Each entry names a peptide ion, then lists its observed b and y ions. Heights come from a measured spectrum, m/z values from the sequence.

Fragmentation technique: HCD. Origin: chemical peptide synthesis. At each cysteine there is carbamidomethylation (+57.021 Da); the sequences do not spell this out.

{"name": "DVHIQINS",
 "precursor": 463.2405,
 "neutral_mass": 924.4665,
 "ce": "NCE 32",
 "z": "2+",
 "mz": [820.431, 706.388, 593.304, 465.246, 352.162, 297.156, 220.093, 215.103, 106.050],
 "height": [3, 20, 100, 54, 83, 7, 12, 2, 16],
 "label": ["b7", "b6", "b5", "b4", "b3", "b5²⁺", "y2", "b2", "y1"]}

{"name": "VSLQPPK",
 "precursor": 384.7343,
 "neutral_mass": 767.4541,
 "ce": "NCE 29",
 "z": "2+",
 "mz": [669.393, 582.361, 469.277, 341.218, 244.166, 187.108, 147.113],
 "height": [39, 8, 4, 100, 16, 10, 8],
 "label": ["y6", "y5", "y4", "y3", "y2", "b2", "y1"]}

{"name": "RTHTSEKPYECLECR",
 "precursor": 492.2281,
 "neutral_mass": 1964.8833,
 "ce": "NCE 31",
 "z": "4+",
 "mz": [1126.466, 1029.413, 866.349, 840.432, 786.345, 751.856, 737.307, 735.821, 712.337, 695.314, 692.305, 627.784, 615.299, 583.295, 577.276, 563.736, 550.778, 496.263, 469.246, 464.192, 463.879, 420.720, 410.535, 395.215, 369.157, 367.521, 356.672, 335.150, 292.151, 289.142, 258.156, 248.635, 198.111, 175.119],
 "height": [32, 6, 22, 6, 12, 2, 63, 21, 12, 20, 6, 12, 14, 4, 63, 9, 7, 4, 3, 100, 13, 8, 11, 51, 11, 2, 4, 54, 3, 4, 6, 18, 16, 8],
 "label": ["y8", "y7", "y6", "b7", "y12²⁺", "b12²⁺", "y5", "y11²⁺", "b6", "b11²⁺", "y10²⁺", "y9²⁺", "b10²⁺", "b5", "y4", "y8²⁺", "b9²⁺", "b4", "b8²⁺", "y3", "b11³⁺", "b7²⁺", "b10³⁺", "b3", "y5²⁺", "b9³⁺", "b6²⁺", "y2", "b5²⁺", "y4²⁺", "b2", "b4²⁺", "b3²⁺", "y1"]}

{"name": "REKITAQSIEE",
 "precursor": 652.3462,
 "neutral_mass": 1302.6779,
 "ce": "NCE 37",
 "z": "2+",
 "mz": [1027.589, 914.505, 827.473, 699.415, 628.378, 527.330, 514.298, 457.756, 414.246, 350.211, 277.103, 148.060],
 "height": [51, 100, 93, 47, 42, 33, 20, 60, 40, 13, 40, 31],
 "label": ["b9", "b8", "b7", "b6", "b5", "b4", "b9²⁺", "b8²⁺", "b3", "b6²⁺", "y2", "y1"]}

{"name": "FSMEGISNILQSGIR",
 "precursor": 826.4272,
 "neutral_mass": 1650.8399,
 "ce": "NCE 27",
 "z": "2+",
 "mz": [1417.747, 1286.706, 1220.598, 1157.664, 1100.642, 1092.539, 987.558, 979.455, 900.526, 866.371, 786.483, 752.893, 752.328, 709.377, 673.399, 665.296, 643.857, 560.315, 552.212, 495.191, 432.257, 366.148, 345.224, 288.203, 235.108, 175.119],
 "height": [3, 15, 2, 45, 14, 3, 100, 8, 26, 3, 14, 2, 4, 11, 40, 8, 4, 25, 8, 11, 21, 3, 9, 2, 8, 5],
 "label": ["y13", "y12", "b11", "y11", "y10", "b10", "y9", "b9", "y8", "b8", "y7", "y14²⁺", "b7", "y13²⁺", "y6", "b6", "y12²⁺", "y5", "b5", "b4", "y4", "b3", "y3", "y2", "b2", "y1"]}

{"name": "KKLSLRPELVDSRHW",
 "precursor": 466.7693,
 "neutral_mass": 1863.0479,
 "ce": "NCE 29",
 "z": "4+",
 "mz": [804.436, 799.385, 761.957, 747.894, 704.378, 700.316, 640.390, 585.289, 582.877, 579.325, 569.786, 553.993, 536.627, 533.343, 508.307, 498.932, 476.801, 400.196, 370.281, 363.753, 350.662, 342.156, 318.203, 293.148, 257.197, 205.097, 129.102],
 "height": [9, 3, 3, 19, 3, 14, 39, 8, 3, 30, 3, 12, 25, 15, 3, 4, 8, 2, 2, 2, 3, 2, 1, 100, 4, 14, 30],
 "label": ["y13²⁺", "y6", "b13²⁺", "y12²⁺", "y11²⁺", "y5", "b11²⁺", "y4", "b10²⁺", "y14³⁺", "y9²⁺", "b14³⁺", "y13³⁺", "b9²⁺", "b13³⁺", "y12³⁺", "b8²⁺", "y6²⁺", "b3", "b6²⁺", "y5²⁺", "y2", "b8³⁺", "y4²⁺", "b2", "y1", "b2²⁺"]}

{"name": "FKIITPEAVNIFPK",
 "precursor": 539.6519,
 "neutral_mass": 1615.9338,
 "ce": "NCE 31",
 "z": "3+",
 "mz": [1226.714, 1115.609, 1113.630, 1014.562, 999.587, 917.509, 900.519, 829.482, 788.466, 735.440, 717.429, 687.395, 618.361, 603.386, 558.308, 557.319, 507.785, 504.318, 502.339, 500.297, 450.763, 415.245, 394.737, 391.234, 389.255, 359.218, 350.723, 309.684, 302.197, 276.171, 244.166, 147.113],
 "height": [1, 2, 6, 19, 5, 26, 41, 26, 75, 2, 48, 2, 94, 45, 12, 1, 80, 23, 23, 5, 10, 9, 3, 48, 15, 10, 18, 1, 5, 19, 100, 13],
 "label": ["b11", "y10", "b10", "y9", "b9", "y8", "b8", "b7", "y7", "y13²⁺", "y6", "b12²⁺", "y5", "b5", "y10²⁺", "b10²⁺", "y9²⁺", "y4", "b4", "b9²⁺", "b8²⁺", "b7²⁺", "y7²⁺", "y3", "b3", "y6²⁺", "b6²⁺", "y5²⁺", "b5²⁺", "b2", "y2", "y1"]}